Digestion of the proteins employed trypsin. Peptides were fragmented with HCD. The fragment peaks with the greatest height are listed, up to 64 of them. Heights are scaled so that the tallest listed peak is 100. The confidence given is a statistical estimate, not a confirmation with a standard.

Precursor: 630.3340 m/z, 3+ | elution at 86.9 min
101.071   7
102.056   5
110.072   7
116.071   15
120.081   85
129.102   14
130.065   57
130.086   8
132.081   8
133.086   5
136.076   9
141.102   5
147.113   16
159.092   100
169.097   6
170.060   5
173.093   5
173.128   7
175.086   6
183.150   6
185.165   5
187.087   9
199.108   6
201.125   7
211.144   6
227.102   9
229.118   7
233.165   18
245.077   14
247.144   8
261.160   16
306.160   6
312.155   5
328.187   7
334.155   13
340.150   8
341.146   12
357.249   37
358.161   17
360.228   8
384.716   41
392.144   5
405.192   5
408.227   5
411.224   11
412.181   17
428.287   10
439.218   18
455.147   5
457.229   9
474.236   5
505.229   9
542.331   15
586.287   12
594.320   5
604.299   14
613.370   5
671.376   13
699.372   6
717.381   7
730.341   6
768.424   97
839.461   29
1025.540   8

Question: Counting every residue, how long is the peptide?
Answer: Number of residues: 16.

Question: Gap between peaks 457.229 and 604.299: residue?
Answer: For a gap of 147.070, the match is phenylalanine (F), with residue mass 147.068.

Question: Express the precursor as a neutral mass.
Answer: From (m/z − 1.00728) × 3 we get 1887.980 Da.

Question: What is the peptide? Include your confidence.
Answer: EDLVFIFWAPENAPLK 99%

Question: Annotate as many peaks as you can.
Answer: 147.113 (y(1) +K), 357.249 (y(3) +PL), 428.287 (y(4) +A), 542.331 (y(5) +N), 671.376 (y(6) +E), 768.424 (y(7) +P), 384.716 (y(7)++), 839.461 (y(8) +A), 1025.540 (y(9) +W), 245.077 (b(2) +ED), 358.161 (b(3) +L), 457.229 (b(4) +V), 604.299 (b(5) +F), 717.381 (b(6) +I), 129.102 (y(1)-H2O), 130.086 (y(1)-NH3), 340.150 (b(3)-H2O), 439.218 (b(4)-H2O), 586.287 (b(5)-H2O), 699.372 (b(6)-H2O), 102.056 (a(1)), 141.102 (int. AP-CO), 169.097 (int. AP), 183.150 (int. PL-CO), 199.108 (int. PE-CO), 201.125 (int. DL-CO), 211.144 (int. PL), 227.102 (int. PE), 229.118 (int. DL), 233.165 (int. FI-CO), 247.144 (int. VF), 261.160 (int. FI), 306.160 (int. FW-CO), 328.187 (int. DLV), 334.155 (int. FW), 341.146 (int. PEN), 360.228 (int. LVF), 405.192 (int. FWA), 408.227 (int. FIF), 412.181 (int. APEN), 120.081 (Imm-F), 159.092 (Imm-W)